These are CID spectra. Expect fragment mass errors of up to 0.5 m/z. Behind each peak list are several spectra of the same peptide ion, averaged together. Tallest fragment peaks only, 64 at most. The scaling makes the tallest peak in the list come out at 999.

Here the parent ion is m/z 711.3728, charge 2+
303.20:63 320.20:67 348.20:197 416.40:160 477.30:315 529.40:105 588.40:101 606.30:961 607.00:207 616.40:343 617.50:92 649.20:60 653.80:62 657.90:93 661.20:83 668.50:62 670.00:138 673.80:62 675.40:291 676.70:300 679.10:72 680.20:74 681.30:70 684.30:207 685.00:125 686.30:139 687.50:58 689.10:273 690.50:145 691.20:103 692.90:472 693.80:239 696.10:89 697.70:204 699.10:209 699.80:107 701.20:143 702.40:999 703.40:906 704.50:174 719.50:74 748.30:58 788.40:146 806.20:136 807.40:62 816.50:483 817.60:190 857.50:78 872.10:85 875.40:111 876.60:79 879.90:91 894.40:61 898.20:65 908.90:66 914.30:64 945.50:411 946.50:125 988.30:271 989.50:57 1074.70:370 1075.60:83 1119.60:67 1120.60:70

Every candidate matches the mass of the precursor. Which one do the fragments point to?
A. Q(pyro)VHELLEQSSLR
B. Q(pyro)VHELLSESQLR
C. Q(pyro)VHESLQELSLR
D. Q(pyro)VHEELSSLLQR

Q(pyro)VHEELSSLLQR, option D. Ion matches (b and y): 8 for A, 8 for B, 6 for C and 14 for D.

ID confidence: 0.99
Peaks accounted for:
303.20,y(2)
320.20,a(3)
348.20,b(3)
416.40,y(3)
477.30,b(4)
529.40,y(4)
606.30,b(5)
616.40,y(5)
617.50,y(5) iso1
702.40,parent-H2O++
703.40,y(6)
704.50,y(6) iso1
719.50,b(6)
788.40,b(7)-H2O
816.50,y(7)
817.60,y(7) iso1
875.40,b(8)-H2O
876.60,b(8)-H2O iso1
945.50,y(8)
946.50,y(8) iso1
1074.70,y(9)
1075.60,y(9) iso1
1119.60,b(10)